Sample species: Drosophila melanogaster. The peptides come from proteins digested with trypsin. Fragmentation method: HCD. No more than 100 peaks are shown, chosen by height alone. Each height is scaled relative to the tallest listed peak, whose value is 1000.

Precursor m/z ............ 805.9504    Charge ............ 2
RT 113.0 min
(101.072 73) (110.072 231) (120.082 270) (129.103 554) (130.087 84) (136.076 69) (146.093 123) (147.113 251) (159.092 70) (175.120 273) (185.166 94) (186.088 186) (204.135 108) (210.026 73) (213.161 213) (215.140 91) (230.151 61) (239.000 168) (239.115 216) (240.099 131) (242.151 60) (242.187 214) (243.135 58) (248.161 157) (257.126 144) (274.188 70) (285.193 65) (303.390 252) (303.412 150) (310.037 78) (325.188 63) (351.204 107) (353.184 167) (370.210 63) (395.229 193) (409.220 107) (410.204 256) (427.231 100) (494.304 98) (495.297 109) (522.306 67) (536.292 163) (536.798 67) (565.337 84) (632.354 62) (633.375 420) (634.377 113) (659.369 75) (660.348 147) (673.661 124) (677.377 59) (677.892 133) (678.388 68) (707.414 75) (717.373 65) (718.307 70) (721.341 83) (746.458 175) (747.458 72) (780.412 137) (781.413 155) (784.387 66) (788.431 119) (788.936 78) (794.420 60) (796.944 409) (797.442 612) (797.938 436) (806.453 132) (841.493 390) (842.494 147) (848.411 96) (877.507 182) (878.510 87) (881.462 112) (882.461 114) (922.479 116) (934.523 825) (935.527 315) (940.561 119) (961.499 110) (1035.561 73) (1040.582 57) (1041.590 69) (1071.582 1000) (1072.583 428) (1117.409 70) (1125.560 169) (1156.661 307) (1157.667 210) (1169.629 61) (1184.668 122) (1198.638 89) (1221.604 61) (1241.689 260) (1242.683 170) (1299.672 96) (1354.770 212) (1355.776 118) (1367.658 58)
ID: QQLGIHGMLPYVVR
Probability: 0.99
Other candidates: none
Formula: C73H119N21O18S | Monoisotopic mass: 1609.8763 Da | Precursor mass error: +6.2 ppm | Intensity explained: 55% | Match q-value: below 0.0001 | Measured neutral mass: 1609.886 Da | Residues the ladder does not order: P10-V12
Peak annotations: y9 (1071.582), y8 (934.523), p-NH3(2+) (797.442), p-NH3(2+) M+1 (797.938), y9 M+1 (1072.583), y5 (633.375), p-H2O(2+) (796.944), y8 M+1 (935.527), y1 (175.120), y11 (1241.689), b4-NH3 (410.204), imm(H) (110.072), b2-H2O (239.115), y12 (1354.770), y7 (877.507), y6 (746.458), y11 M+1 (1242.683), b3-NH3 (353.184), y9(2+) (536.292), b6-NH3 (660.348), b2 (257.126), y12(2+) (677.892), b2-NH3 (240.099), y10 (1184.668), y12 M+1 (1355.776), y5 M+1 (634.377), b9-NH3 (961.499), b4-H2O (409.220), b4 (427.231), b8-NH3 (848.411), y7 M+1 (878.510), b6-H2O (659.369), a1 (101.072), y6 M+1 (747.458), y2 (274.188), imm(Y) (136.076), y12(2+) M+1 (678.388), b5-H2O (522.306), y9(2+) M+1 (536.798), b7-NH3 (717.373), b3 (370.210), b11-NH3 (1221.604), int. QL (242.151), b6 (677.377)